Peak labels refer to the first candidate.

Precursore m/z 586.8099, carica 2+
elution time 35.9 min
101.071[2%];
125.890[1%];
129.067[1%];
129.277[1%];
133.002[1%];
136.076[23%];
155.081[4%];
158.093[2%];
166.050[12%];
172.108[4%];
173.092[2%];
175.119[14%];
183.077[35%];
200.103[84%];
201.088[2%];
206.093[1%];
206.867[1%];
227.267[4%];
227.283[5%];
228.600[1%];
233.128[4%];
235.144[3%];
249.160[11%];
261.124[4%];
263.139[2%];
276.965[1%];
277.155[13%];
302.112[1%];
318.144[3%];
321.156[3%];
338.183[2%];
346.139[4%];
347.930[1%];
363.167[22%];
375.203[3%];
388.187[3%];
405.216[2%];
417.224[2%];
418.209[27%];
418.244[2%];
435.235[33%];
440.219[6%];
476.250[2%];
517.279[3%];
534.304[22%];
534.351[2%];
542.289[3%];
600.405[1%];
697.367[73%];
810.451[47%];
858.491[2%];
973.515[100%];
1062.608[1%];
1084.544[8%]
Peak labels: 175.119 y1 +R; 338.183 y2 +Y; 435.235 y3 +P; 534.304 y4 +V; 697.367 y5 +Y; 810.451 y6 +L; 973.515 y7 +Y; 200.103 b2 +AQ; 363.167 b3 +Y; 476.250 b4 +L; 158.093 y1-NH3; 321.156 y2-NH3; 417.224 y3-H2O; 418.209 y3-NH3; 517.279 y4-NH3; 1084.544 y8-NH3; 183.077 b2-NH3; 346.139 b3-NH3; 172.108 a2; 233.128 internal-PY-CO; 235.144 internal-YV-CO; 249.160 internal-YL-CO; 261.124 internal-PY; 263.139 internal-YV; 277.155 internal-YL; 405.216 internal-QYL; 440.219 internal-YLY; 101.071 imm. Q; 136.076 imm. Y
Sequence: AQYLYVPYR [very strong, 99%]
Calculated monoisotopic mass: 1171.6026 Da | Error: +2.3 ppm | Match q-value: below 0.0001 | Observed mass: 1171.605 Da | Order not fixed by the main ion series: A1-Q2

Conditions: Proteolytic enzyme: trypsin. For these spectra the fragmentation method was HCD.